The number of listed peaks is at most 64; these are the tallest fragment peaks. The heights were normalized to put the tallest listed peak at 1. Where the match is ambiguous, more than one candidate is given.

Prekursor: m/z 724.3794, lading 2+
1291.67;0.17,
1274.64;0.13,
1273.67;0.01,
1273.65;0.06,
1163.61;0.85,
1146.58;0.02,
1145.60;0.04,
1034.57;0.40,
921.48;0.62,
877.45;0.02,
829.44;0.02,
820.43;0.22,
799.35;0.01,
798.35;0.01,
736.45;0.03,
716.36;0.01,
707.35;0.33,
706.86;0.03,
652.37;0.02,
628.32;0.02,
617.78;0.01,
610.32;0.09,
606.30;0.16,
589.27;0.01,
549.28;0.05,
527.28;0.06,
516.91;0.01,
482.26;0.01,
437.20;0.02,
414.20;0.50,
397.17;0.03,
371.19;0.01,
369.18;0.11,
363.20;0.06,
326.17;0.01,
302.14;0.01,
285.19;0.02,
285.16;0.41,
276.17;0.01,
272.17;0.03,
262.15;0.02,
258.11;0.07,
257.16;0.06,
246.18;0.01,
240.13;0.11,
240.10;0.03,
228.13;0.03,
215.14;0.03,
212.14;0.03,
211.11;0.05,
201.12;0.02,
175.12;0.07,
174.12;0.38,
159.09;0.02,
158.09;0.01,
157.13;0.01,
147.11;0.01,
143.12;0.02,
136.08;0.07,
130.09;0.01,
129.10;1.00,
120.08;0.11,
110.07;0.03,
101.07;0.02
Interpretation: [Carbamidomethyl]-VQEITITGWSTR
Probability: 85%
Other contenders: another sequence or form (prob. 15%)
Modifications: carbamidomethylation on the N-terminus
Molecular formula: C63H102N18O21
Monoisotopic mass: 1446.7467 Da
Precursor error: -1.7 ppm
Matched intensity: 81%
Protein: Mandelate racemase/muconate lactonizing enzyme C-terminal domain-containing protein (BJF96_g3014, A0A2J8F7A9)
Species: Verticillium dahliae
Observed mass: 1446.744 Da
Order not fixed by the main ion series: none
Matched peaks: y1 175.12 | y2 276.17 | y3 363.20 | y4 549.28 | y5 606.30 | y6 707.35 | y7 820.43 | y8 921.48 | y9 1034.57 | y10 1163.61 | y11 1291.67 | b2 285.16 | b3 414.20 | b4 527.28 | b5 628.32 | b11 1273.65 | y1-NH3 158.09 | y5-NH3 589.27 | y10-H2O 1145.60 | y10-NH3 1146.58 | y11-NH3 1274.64 | b3-NH3 397.17 | b5-H2O 610.32 | a1 129.10 | a2 257.16 | internal-IT 215.14 | internal-QE-H2O 240.10 | internal-QE 258.11 | internal-QEI 371.19 | imm. Q 101.07 | imm. W 159.09

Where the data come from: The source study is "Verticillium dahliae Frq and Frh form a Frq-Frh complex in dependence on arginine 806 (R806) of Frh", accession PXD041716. Source species: Verticillium dahliae JR2. Sample conditions: strain: JR2; material: mycelium; medium: simulated xylem medium; time: 2 days; extract: GFP pull-down eluate. Protease used: trypsin. Acquired on Q Exactive HF. The software merged each recognised isotope cluster into one peak at charge 1.